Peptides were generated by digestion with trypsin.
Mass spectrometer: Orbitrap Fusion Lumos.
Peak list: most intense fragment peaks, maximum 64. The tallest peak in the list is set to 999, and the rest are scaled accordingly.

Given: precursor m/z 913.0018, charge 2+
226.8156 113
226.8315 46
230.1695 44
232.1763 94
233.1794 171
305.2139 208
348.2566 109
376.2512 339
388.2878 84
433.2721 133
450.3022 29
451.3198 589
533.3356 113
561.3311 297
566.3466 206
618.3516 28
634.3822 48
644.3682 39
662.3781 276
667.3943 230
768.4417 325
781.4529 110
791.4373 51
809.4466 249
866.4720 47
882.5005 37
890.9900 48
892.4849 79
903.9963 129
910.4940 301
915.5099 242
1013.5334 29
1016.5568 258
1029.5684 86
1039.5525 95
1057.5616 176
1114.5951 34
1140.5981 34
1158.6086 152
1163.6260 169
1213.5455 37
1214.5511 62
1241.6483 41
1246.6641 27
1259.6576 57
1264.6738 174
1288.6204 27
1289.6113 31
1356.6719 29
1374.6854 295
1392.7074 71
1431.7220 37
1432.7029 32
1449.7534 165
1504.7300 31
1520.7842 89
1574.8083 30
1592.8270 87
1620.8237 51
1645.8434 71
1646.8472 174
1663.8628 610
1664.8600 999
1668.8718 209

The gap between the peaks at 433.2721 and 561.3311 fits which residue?
Subtraction gives 128.0590, which matches the residue mass of glutamine (Q) (128.0586).

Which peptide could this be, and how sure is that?
* [TMTpro]-AGQTFTFTTDK[TMTpro] [0.99]

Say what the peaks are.
- 305.21: tag ion
- 348.26: a1
- 376.25: b1
- 433.27: b2
- 451.32: y1
- 533.34: a3
- 561.33: b3
- 566.35: y2
- 634.38: a4
- 644.37: b4-H2O
- 662.38: b4
- 667.39: y3
- 768.44: y4
- 781.45: a5
- 791.44: b5-H2O
- 809.45: b5
- 882.50: a6
- 892.48: b6-H2O
- 904.00: precursor-H2O++
- 910.49: b6
- 915.51: y5
- 1016.56: y6
- 1029.57: a7
- 1039.55: b7-H2O
- 1057.56: b7
- 1140.60: b8-H2O
- 1158.61: b8
- 1163.63: y7
- 1241.65: b9-H2O
- 1246.66: y8-H2O
- 1259.66: b9
- 1264.67: y8
- 1356.67: b10-H2O
- 1374.69: b10
- 1449.75: y10

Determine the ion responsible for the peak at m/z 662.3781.
The peak at m/z 662.3781 is b4: the first 4 residues (AGQT), charge 1+.

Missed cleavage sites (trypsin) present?
No missed cleavages.

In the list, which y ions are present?
y1, y2, y3, y4, y5, y6, y7, y8 and y10.